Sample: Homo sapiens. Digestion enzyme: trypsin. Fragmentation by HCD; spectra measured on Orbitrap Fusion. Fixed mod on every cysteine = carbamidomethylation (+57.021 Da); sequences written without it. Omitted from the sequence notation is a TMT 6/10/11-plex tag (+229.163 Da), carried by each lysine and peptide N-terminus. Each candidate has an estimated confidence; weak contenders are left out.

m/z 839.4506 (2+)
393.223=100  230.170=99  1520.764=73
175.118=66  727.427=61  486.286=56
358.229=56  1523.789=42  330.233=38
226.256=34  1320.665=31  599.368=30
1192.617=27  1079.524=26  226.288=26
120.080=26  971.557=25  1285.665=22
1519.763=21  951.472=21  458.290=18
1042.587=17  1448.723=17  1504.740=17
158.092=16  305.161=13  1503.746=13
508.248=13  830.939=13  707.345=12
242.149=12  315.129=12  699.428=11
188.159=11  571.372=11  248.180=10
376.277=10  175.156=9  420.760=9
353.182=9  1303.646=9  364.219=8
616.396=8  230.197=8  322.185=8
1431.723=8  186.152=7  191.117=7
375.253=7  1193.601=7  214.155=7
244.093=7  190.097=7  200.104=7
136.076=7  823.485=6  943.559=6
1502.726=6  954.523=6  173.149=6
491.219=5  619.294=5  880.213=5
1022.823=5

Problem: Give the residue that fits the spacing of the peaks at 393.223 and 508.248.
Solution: The gap is 115.025, which matches aspartate (D), residue mass 115.027.

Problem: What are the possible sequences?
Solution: {"QQLQLMAQDAFR": "99%"}

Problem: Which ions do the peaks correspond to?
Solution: 120.080 imm(F); 158.092 y1-NH3; 175.118 y1; 200.104 int. AQ; 214.155 int. QL-CO; 230.170 tag ion; 242.149 int. QL; 244.093 int. QD; 305.161 y2-NH3; 315.129 int. AQD; 322.185 y2; 330.233 a1; 358.229 b1; 393.223 y3; 458.290 a2; 486.286 b2; 491.219 y4-NH3; 508.248 y4; 571.372 a3; 599.368 b3; 699.428 a4; 707.345 y6; 727.427 b4; 823.485 b5-NH3; 830.939 precursor-NH3²⁺; 943.559 a6; 951.472 y8; 954.523 b6-NH3; 971.557 b6; 1042.587 b7; 1079.524 y9; 1192.617 y10; 1285.665 b9; 1303.646 y11-NH3; 1320.665 y11

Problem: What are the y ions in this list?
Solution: y1, y2, y3, y4, y6, y8, y9, y10 and y11.